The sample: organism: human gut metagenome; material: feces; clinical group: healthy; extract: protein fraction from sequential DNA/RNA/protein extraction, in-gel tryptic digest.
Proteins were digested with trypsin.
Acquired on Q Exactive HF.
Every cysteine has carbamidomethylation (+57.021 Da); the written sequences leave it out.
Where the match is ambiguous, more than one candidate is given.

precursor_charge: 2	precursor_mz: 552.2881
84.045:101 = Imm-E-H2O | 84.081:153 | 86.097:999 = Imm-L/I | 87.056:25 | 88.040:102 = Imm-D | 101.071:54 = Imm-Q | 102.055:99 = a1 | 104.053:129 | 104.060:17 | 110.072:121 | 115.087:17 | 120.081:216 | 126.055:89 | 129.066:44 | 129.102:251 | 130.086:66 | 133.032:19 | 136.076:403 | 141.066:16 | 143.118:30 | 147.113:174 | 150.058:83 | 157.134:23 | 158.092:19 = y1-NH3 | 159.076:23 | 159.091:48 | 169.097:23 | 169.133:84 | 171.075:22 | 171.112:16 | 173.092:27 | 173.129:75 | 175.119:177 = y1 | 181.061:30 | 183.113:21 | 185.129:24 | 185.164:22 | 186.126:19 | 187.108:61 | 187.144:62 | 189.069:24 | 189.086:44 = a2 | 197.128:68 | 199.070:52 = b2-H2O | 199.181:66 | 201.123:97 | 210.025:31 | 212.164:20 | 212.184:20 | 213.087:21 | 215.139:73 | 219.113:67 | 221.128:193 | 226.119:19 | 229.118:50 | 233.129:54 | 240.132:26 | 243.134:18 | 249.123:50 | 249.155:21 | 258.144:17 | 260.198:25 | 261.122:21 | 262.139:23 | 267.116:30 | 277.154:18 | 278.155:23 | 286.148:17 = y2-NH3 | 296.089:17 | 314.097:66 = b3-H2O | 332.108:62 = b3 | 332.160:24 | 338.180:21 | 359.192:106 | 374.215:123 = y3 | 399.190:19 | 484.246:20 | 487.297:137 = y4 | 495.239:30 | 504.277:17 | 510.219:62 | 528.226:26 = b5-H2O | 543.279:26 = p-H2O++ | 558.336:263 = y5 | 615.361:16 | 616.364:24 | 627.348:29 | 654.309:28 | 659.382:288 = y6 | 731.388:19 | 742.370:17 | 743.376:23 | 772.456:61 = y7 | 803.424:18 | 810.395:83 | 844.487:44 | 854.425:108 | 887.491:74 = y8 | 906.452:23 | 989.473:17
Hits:
  ESDLTALAQR, 0.99
Elemental formula: C45H78N14O18 | Theoretical neutral mass: 1102.5619 Da | Explained intensity: 39% | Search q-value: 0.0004 | Precursor neutral mass: 1102.562 Da